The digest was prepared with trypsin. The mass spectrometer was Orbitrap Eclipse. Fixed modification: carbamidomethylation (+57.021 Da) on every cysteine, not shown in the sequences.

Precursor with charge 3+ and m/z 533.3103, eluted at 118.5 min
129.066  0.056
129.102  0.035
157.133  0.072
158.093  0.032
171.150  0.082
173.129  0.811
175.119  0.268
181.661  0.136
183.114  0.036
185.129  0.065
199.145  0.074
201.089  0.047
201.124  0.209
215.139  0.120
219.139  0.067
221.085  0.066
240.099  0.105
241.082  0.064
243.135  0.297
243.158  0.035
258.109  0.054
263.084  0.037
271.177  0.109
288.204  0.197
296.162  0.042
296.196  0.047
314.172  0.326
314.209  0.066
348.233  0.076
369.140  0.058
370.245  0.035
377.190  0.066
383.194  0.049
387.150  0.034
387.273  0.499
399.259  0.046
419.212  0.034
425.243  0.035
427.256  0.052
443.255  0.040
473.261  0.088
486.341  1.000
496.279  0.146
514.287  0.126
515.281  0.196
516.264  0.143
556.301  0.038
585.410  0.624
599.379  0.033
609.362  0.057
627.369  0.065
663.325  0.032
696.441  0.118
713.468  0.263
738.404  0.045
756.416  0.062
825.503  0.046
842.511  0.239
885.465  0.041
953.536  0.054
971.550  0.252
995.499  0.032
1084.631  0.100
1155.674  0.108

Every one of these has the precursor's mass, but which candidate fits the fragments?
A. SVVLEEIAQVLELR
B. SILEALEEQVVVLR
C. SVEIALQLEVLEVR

B
b and y ions that find a matching peak: 3 for A, 17 for B and 1 for C.

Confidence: 99%
Fragment matches:
y4 486.34
a2 173.13
y5 585.41
y3 387.27
internal LEA 314.17
internal LE 243.14
y1 175.12
y6 713.47
y8 971.55
y7 842.51
b2 201.12
y2 288.20
b5-H2O 496.28
b5 514.29
internal LE-CO 215.14
y6-NH3 696.44
y2-NH3 271.18
y10 1155.67
internal EQ-H2O 240.10
y9 1084.63
internal VV-CO 171.15
internal VV 199.15
internal AL-CO 157.13
b3 314.21
b6 627.37
internal AL 185.13
b7 756.42
internal EEQ-H2O 369.14
b6-H2O 609.36
internal EQ 258.11
y8-H2O 953.54
internal ILEA 427.26
b3-H2O 296.20
internal EA 201.09
b7-H2O 738.40
internal LEA-H2O 296.16
b8 885.47
b4 443.26
b2-H2O 183.11
b4-H2O 425.24
y3-NH3 370.25
internal EEQ 387.15
a6 599.38
b9-H2O 995.50
y1-NH3 158.09